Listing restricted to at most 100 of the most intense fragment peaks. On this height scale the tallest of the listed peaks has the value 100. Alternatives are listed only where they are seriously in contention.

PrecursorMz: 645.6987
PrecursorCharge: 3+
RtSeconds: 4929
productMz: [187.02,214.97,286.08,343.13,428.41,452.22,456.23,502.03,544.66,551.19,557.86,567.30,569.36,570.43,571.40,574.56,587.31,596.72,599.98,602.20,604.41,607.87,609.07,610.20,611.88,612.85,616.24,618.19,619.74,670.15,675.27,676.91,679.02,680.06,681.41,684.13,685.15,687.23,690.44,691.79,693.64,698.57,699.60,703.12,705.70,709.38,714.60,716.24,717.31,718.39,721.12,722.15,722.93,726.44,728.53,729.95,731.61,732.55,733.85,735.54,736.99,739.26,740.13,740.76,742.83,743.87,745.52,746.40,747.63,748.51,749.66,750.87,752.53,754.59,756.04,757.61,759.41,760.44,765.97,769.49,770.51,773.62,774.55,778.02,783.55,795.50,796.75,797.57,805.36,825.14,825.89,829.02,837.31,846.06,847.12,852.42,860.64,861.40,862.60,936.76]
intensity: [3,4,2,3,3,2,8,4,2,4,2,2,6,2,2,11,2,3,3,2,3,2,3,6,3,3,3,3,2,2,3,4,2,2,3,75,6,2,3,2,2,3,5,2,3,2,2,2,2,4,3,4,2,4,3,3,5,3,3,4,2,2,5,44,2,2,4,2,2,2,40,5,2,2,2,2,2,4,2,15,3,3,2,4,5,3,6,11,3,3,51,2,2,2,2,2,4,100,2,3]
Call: DVAGLIPGAHAGKGLGNKFL (near certain)
Chemical formula: C88H143N25O24
Precursor error: +0.3 ppm
Share of listed intensity explained: 49%
Source protein: Uncharacterized GTP-binding protein C428.15 (SPBC428.15, O94362)
Species: Schizosaccharomyces pombe
Precursor neutral mass: 1934.074 Da
Order not shown by the fragments: D1-V2, P7-L20
Fragment annotation:
b4+: 343.13
b5+: 456.23
b6+: 569.36
b6+ 13C: 570.43
y18+++: 574.56
y14++: 684.13
y15++: 740.76
y17++: 825.89
y18++: 861.40

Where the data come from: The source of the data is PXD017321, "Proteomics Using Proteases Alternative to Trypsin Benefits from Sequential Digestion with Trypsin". Sample species: Schizosaccharomyces pombe OY26. Sample conditions: strain: oy26; material: whole cell lysate; extract: in-gel digest with AspN. Digest: Asp-N. The spectra come from LTQ Orbitrap Elite, and fragmentation was by CID. Fragments were measured at unit resolution, so match them within 0.5 m/z.